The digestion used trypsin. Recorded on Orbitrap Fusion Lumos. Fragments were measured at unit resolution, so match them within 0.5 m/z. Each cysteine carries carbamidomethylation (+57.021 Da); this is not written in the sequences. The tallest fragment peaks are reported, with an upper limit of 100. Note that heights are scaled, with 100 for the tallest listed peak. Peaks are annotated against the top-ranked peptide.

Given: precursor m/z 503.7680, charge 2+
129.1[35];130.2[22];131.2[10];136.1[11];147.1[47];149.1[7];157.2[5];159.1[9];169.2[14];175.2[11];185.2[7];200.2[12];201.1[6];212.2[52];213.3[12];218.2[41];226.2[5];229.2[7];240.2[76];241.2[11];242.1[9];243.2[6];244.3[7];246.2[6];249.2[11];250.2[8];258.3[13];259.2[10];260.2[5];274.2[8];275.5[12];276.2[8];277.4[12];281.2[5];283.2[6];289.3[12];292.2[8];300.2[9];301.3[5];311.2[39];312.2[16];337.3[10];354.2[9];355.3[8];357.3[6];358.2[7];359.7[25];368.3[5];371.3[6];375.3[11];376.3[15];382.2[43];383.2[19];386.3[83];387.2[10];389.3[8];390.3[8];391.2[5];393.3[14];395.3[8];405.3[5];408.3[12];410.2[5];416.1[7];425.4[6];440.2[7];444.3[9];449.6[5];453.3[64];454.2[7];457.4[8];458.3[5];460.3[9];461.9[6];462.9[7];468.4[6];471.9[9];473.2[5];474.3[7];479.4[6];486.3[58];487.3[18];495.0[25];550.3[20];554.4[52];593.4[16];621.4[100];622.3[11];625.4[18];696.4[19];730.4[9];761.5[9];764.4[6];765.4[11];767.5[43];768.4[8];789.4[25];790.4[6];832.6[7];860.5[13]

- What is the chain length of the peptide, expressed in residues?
  11 residues.

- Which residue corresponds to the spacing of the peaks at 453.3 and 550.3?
  They sit 97.0 apart, and that matches proline (P) (residue mass 97.1).

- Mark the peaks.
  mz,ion
147.1,y1 +K
218.2,y2 +A
289.3,y3 +A
386.3,y4 +P
457.4,y5 +A
229.2,y5(2+)
554.4,y6 +P
625.4,y7 +A
696.4,y8 +A
767.5,y9 +A
240.2,b2 +(pyro)-QQ
311.2,b3 +A
382.2,b4 +A
453.3,b5 +A
550.3,b6 +P
621.4,b7 +A
789.4,b9 +PA
860.5,b10 +A
129.1,y1-H2O
200.2,y2-H2O
368.3,y4-H2O
212.2,a2
283.2,a3
354.2,a4
593.4,a7
761.5,a9
495.0,prec-H2O(2+)
387.2,y4 M+1
454.2,b5 M+1
622.3,b7 M+1
768.4,y9 M+1
790.4,b9 M+1

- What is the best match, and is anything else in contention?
  (pyro)-QQAAAPAPAAK
Posterior probability: 99%

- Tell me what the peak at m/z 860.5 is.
  m/z 860.5, ion b10, the first 10 residues (QQAAAPAPAA), charge 1+.

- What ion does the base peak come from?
  m/z 621.4 corresponds to b7, i.e. the first 7 residues (QQAAAPA), charge 1+.

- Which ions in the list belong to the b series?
  b2, b3, b4, b5, b6, b7, b9 and b10.

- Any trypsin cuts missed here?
  It has none.